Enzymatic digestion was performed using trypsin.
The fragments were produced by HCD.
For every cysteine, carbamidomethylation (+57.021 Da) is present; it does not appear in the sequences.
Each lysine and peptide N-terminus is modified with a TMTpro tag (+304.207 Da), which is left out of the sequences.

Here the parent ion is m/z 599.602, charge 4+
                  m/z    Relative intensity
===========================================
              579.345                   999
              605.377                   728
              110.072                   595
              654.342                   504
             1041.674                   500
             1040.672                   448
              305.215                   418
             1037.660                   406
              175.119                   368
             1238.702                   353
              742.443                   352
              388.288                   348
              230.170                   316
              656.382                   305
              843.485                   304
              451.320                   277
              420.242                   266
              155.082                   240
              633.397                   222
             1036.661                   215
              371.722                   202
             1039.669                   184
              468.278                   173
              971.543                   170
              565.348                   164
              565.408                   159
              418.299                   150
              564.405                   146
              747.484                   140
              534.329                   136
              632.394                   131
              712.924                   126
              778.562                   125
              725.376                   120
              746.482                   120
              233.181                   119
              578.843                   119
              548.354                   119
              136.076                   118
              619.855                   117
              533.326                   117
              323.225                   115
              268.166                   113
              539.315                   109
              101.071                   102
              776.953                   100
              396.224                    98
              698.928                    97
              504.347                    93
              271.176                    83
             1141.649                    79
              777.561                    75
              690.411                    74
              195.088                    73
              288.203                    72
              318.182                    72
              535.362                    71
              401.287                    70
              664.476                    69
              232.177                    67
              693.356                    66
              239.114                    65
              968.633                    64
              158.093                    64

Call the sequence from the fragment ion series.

A precursor at m/z 599.602 with charge 4+ means a neutral mass of 2394.379 Da.

From the C-terminus, the y series, with water plus one proton (19.018) as its origin:
y1 175.119: +156.101 = R
y2 288.203: +113.084 = L/I
y3 401.287: +113.084 = L/I
y4 548.354: +147.067 = F
y5 605.377: +57.023 = G
y6 742.443: +137.066 = H
y7 843.485: +101.042 = T
y8 971.543: +128.058 = Q
y10 1141.649: +170.106 = a mass that would fit A + V, or G + L/I
y11 1238.702: +97.053 = P
From the last y ion up to MH+: 1156.68 = unidentified residues

The b series goes from the N-terminus, and its starting value is a proton (1.007):
b1 468.278: +467.271 = Y with the terminal +304.21
b2 539.315: +71.037 = A
b3 654.342: +115.027 = D
b4 725.376: +71.034 = A

From b 725.376, y 1238.702 and the neutral mass: 432.32 = K(+304.21)

Together the steps give YADAKP[170.106 Da]QTHGFLLR, with each open stretch written as its mass. L is written for L/I.

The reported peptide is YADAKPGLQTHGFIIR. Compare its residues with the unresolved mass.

170.106 Da is GL, whose residues add up to 170.106.
Whole peptide: calculated 2394.367 Da, measured 2394.379.

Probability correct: 99%
Ions assigned: immonium Q (101.071), immonium H (110.072), immonium Y (136.076), int. PG (155.082), y1-NH3 (158.093), y1 (175.119), int. HG (195.088), int. TH (239.114), int. PGL (268.166), y2-NH3 (271.176), y2 (288.203), intact tag (305.215), int. GFI (318.182), y6²⁺ (371.722), int. PGLQ (396.224), y3 (401.287), b1 (468.278), int. AK (504.347), b2 (539.315), y4 (548.354), b5²⁺ (579.345), y5 (605.377), y11²⁺ (619.855), b3 (654.342), b7²⁺ (656.382), int. ADAK (690.411), b8²⁺ (712.924), b4 (725.376), y6 (742.443), b9²⁺ (776.953), y7 (843.485), y8 (971.543), y10 (1141.649), y11 (1238.702)